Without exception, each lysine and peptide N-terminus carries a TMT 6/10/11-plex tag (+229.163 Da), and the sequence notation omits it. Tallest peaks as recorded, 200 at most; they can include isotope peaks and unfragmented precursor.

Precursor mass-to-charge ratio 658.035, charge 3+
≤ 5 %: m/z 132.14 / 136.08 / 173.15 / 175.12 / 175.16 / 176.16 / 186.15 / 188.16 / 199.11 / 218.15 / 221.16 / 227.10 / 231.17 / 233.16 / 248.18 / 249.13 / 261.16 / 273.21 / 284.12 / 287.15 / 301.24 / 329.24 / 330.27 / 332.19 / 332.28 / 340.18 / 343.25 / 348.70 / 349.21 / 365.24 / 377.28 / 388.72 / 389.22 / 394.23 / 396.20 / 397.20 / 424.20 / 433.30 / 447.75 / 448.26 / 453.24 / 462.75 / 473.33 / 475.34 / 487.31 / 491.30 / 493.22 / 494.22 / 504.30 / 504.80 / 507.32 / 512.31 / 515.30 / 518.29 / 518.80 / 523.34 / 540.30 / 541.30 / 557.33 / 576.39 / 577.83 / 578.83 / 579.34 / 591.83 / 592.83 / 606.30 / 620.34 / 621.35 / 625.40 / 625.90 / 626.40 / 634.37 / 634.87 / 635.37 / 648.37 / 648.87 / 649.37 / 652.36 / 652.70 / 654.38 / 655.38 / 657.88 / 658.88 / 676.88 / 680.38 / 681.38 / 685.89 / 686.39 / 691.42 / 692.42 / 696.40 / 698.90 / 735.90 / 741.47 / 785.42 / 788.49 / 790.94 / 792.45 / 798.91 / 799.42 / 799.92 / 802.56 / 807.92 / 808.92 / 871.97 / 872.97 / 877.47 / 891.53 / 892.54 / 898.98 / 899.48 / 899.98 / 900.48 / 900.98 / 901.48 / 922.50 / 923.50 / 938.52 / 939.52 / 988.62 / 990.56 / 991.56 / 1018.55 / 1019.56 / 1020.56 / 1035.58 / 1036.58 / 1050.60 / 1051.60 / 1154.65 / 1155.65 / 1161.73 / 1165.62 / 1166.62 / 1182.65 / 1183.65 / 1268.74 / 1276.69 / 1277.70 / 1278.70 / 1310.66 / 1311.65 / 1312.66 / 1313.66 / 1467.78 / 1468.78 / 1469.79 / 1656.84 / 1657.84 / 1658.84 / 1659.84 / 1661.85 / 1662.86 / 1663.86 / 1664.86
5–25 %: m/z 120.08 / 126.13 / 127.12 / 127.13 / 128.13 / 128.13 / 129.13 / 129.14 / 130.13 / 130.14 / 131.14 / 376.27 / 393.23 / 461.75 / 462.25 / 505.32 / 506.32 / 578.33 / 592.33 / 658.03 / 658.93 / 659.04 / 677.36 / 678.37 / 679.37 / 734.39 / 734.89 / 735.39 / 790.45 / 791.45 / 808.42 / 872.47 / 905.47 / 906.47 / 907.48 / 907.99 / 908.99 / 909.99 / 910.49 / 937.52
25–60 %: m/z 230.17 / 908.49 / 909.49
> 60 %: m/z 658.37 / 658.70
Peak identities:
376.27 y1 +K
505.32 y2 +E
620.34 y3 +D
677.36 y4 +G
790.45 y5 +L
937.52 y6 +F
1050.60 y7 +I
1276.69 y9 +PE
393.23 b1 +Y
540.30 b2 +F
696.40 b3 +R
348.70 b3++
922.50 b5 +PE
461.75 b5++
1035.58 b6 +I
518.29 b6++
1182.65 b7 +F
591.83 b7++
648.37 b8++ +L
676.88 b9++ +G
1467.78 b10 +D
734.39 b10++
798.91 b11++ +E
487.31 y2-H2O
679.37 b3-NH3
388.72 b4-NH3++
905.47 b5-NH3
453.24 b5-NH3++
1018.55 b6-NH3
1165.62 b7-NH3
365.24 a1
512.31 a2
1154.65 a7
652.36 p-NH3+++
658.03 p+++
199.11 internal-PE-CO
227.10 internal-PE
233.16 internal-IF-CO
261.16 internal-IF
340.18 internal-PEI
120.08 immonium F
136.08 immonium Y
230.17 intact tag
126.13 reporter ion
127.12 reporter ion
127.13 reporter ion
128.13 reporter ion
128.13 reporter ion
129.13 reporter ion
129.14 reporter ion
130.13 reporter ion
130.14 reporter ion
131.14 reporter ion
132.14 reporter ion 13C
231.17 intact tag 13C
349.21 b3++ 13C
377.28 y1 13C
389.22 b4-NH3++ 13C
394.23 b1 13C
462.25 b5++ 13C
462.75 b5++ 13C2
506.32 y2 13C
507.32 y2 13C2
518.80 b6++ 13C
541.30 b2 13C
592.33 b7++ 13C
592.83 b7++ 13C2
621.35 y3 13C
652.70 p-NH3+++ 13C
678.37 y4 13C
680.38 b3-NH3 13C
681.38 b3-NH3 13C2
791.45 y5 13C
792.45 y5 13C2
906.47 b5-NH3 13C
907.48 b5-NH3 13C2
923.50 b5 13C
938.52 y6 13C
939.52 y6 13C2
1019.56 b6-NH3 13C
1020.56 b6-NH3 13C2
1036.58 b6 13C
1051.60 y7 13C
1155.65 a7 13C
1166.62 b7-NH3 13C
1183.65 b7 13C
1277.70 y9 13C
1278.70 y9 13C2
1468.78 b10 13C
1469.79 b10 13C2
Assignment: YFRPEIFLGDEK [very high]
Modified residues: only the fixed ones; Molecular formula: C88[13C]8H144N18[15N]2O24; Intensity explained: 51%; Bonds covered: 10 of 11; Residues whose order the peaks leave open: P4-E5

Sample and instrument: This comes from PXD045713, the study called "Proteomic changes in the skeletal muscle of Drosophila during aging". The specimen is from Drosophila melanogaster. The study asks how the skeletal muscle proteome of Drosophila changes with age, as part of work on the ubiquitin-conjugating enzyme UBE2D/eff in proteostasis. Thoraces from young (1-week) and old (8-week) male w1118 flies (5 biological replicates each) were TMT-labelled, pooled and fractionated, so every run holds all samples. Sample conditions: run type: fraction series; strain: w1118; material: thorax (skeletal muscle), male; mixed conditions: age 1 week and 8 weeks; fraction: 4. The digestion used trypsin. Instrument and fragmentation method: Orbitrap Fusion, HCD.